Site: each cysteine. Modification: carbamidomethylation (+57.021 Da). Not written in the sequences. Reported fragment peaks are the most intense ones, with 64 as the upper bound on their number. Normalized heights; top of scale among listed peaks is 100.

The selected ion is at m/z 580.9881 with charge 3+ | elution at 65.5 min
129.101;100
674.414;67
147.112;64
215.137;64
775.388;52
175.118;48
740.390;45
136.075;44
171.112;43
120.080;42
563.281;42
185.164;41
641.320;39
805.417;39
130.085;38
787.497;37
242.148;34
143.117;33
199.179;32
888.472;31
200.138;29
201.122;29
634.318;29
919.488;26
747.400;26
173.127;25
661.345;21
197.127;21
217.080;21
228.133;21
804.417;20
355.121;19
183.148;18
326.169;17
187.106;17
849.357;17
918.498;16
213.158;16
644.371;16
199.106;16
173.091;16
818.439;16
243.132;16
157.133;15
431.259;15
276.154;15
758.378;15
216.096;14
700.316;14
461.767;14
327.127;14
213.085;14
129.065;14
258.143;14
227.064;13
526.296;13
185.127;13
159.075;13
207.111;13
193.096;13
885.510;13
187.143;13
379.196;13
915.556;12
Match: DVKPSNVLINTEGQVK (90%)
Mass error: +0.4 ppm; Share of listed intensity explained: 27%; From protein: mitogen-activated protein kinase kinase (MAP2K6, A0A671YP87); Residues: 181-196; Neutral mass: 1739.942 Da; Stretches of unproven order: D1-N6, T11-E12, G13-V15
Fragment matches:
147.112: y1
431.259: y4
661.345: y6
775.388: y7
888.472: y8
641.320: b6
740.390: b7
129.101: y1-H2O
130.085: y1-NH3
379.196: y7-H2O++
326.169: b3-NH3
187.106: a2

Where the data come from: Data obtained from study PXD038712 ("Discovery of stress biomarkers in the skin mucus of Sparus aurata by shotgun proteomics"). Source species: Sparus aurata. Sample conditions: material: skin mucus; treatment: hypoxia. Enzyme: trypsin. Acquisition was done on Q Exactive.